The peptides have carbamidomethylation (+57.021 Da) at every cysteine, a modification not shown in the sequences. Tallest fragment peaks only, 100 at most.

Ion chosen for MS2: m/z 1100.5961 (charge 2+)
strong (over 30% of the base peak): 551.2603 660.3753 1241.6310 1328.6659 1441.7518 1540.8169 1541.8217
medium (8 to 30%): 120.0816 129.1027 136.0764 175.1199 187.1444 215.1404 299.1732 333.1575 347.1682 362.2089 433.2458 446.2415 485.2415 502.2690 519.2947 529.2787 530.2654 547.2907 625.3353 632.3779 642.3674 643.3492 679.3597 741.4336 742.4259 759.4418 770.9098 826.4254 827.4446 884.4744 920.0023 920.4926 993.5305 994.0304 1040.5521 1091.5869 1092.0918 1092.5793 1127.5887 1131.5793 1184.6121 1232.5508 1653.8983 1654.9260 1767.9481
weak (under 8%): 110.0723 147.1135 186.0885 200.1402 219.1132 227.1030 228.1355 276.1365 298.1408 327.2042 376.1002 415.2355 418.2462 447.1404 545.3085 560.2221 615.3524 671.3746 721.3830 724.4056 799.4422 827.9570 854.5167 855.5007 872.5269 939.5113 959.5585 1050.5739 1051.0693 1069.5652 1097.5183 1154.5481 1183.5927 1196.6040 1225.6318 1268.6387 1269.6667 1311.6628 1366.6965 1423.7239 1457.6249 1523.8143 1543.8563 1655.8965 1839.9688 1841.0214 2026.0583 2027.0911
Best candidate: TLFANIVLSGGSTLFKGFGDR, probability 0.99
Theoretical neutral mass: 2199.1688 Da
Intensity explained: 78%
Protein match: Beta-centractin (ACTR1B, P42025)
Peak labels: 175.1199 -> y1, 347.1682 -> y3, 551.2603 -> y5, 679.3597 -> y6, 826.4254 -> y7, 939.5113 -> y8, 1040.5521 -> y9, 1127.5887 -> y10, 1184.6121 -> y11, 1241.6310 -> y12, 1328.6659 -> y13, 1441.7518 -> y14, 721.3830 -> y14^2, 1540.8169 -> y15, 770.9098 -> y15^2, 1653.8983 -> y16, 1767.9481 -> y17, 884.4744 -> y17^2, 920.0023 -> y18^2, 993.5305 -> y19^2, 215.1404 -> b2, 362.2089 -> b3, 433.2458 -> b4, 547.2907 -> b5, 660.3753 -> b6, 759.4418 -> b7, 872.5269 -> b8, 959.5585 -> b9, 2026.0583 -> b20, 415.2355 -> b4-H2O, 529.2787 -> b5-H2O, 530.2654 -> b5-NH3, 642.3674 -> b6-H2O, 643.3492 -> b6-NH3, 741.4336 -> b7-H2O, 854.5167 -> b8-H2O, 855.5007 -> b8-NH3, 187.1444 -> a2, 519.2947 -> a5, 632.3779 -> a6, 1091.5869 -> precursor-H2O^2, 1092.0918 -> precursor-NH3^2, 186.0885 -> int. AN, 200.1402 -> int. NI-CO, 219.1132 -> int. FA, 228.1355 -> int. NI, 299.1732 -> int. ANI, 327.2042 -> int. NIV, 333.1575 -> int. FAN, 446.2415 -> int. LFAN, 120.0816 -> immonium F, 994.0304 -> y19^2 isotope, 1541.8217 -> y15 isotope

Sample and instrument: The specimen is from Homo sapiens. Proteins were cut into peptides with trypsin. These are HCD spectra.